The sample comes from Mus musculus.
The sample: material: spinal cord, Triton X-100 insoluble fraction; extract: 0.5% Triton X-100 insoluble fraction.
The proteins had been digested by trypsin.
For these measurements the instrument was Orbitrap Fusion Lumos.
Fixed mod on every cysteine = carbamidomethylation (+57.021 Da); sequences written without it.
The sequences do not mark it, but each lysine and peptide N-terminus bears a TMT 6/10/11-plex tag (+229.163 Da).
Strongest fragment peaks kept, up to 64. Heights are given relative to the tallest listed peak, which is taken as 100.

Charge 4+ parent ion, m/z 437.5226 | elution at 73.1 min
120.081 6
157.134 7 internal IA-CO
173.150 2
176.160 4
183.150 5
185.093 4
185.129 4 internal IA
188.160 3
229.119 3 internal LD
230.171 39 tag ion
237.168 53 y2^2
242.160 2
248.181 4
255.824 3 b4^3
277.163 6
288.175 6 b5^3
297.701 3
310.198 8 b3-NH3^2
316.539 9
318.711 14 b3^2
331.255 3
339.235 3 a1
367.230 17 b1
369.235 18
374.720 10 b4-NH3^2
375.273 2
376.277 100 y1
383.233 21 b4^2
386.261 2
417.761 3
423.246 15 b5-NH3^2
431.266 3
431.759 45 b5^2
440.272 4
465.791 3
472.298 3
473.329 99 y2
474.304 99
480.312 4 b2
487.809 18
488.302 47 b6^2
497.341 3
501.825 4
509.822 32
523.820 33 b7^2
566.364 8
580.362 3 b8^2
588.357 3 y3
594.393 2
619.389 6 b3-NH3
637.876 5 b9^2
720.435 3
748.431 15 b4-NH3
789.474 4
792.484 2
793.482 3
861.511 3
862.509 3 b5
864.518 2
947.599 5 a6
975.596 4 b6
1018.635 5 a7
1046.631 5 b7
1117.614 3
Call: HLREPIALDPK - secure, 99%
Mods: only the fixed ones; Molecular formula: C74[13C]8H137N19[15N]2O20; Calculated mass: 1746.0558 Da; Source protein: Dystonin (Dst, Q91ZU6); Protein positions: 4001-4011; Protein's organism: Mus musculus; Residues the ladder does not order: none